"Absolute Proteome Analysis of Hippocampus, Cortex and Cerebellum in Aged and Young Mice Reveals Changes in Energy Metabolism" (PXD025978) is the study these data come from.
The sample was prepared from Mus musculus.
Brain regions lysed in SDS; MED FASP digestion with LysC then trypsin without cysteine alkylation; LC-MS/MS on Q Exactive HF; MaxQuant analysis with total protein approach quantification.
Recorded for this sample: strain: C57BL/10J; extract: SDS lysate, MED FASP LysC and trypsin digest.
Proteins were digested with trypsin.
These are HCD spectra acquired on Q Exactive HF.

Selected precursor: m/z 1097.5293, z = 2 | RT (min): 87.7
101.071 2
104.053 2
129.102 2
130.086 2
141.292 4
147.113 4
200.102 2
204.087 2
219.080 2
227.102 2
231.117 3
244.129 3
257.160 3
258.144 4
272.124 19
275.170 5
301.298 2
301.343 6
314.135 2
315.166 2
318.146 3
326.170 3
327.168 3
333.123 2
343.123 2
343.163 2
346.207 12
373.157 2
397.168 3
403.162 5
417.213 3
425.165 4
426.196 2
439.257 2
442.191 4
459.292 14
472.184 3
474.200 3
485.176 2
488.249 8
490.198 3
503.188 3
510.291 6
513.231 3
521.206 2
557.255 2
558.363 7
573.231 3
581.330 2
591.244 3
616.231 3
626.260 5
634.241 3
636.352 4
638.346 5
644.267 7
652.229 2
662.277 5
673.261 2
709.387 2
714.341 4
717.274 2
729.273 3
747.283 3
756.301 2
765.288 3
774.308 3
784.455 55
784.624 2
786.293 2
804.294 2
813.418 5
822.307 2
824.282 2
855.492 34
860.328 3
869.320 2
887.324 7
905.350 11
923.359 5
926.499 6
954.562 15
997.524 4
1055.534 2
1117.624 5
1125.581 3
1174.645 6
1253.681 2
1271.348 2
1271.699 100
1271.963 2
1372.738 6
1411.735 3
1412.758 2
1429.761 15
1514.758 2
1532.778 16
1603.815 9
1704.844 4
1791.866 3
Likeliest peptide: GDVMSTACGTPGYVAPEVLAQK 99%
Modified residues: none
Elemental formula: C94H152N24O32S2
Theoretical neutral mass: 2193.0446 Da
Precursor error: -0.2 ppm
Bonds covered: 18 of 21
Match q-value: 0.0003
Protein match: Calcium/calmodulin-dependent protein kinase type 1D (Camk1d, Q8BW96)
What each peak is: 101.071 is imm. Q | 104.053 is imm. M | 129.102 is y1-H2O | 130.086 is y1-NH3 | 147.113 is y1 | 200.102 is internal AQ | 219.080 is internal MS | 227.102 is internal PE | 231.117 is internal VM | 244.129 is a3 | 257.160 is y2-H2O | 258.144 is y2-NH3 | 272.124 is b3 | 275.170 is y2 | 318.146 is internal VMS | 326.170 is internal PEV | 333.123 is internal TACG | 346.207 is y3 | 403.162 is b4 | 417.213 is internal PGYV | 439.257 is internal PEVL | 459.292 is y4 | 472.184 is b5-H2O | 488.249 is internal PGYVA | 490.198 is b5 | 510.291 is internal PEVLA | 558.363 is y5 | 573.231 is b6-H2O | 591.244 is b6 | 636.352 is y12(2+) | 638.346 is internal PEVLAQ | 644.267 is b7-H2O | 662.277 is b7 | 747.283 is b8-H2O | 765.288 is b8 | 784.455 is y7 | 804.294 is b9-H2O | 822.307 is b9 | 855.492 is y8 | 905.350 is b10-H2O | 923.359 is b10 | 954.562 is y9 | 1117.624 is y10 | 1174.645 is y11 | 1253.681 is y12-H2O | 1271.699 is y12 | 1372.738 is y13 | 1429.761 is y14 | 1514.758 is y15-H2O | 1532.778 is y15 | 1603.815 is y16 | 1704.844 is y17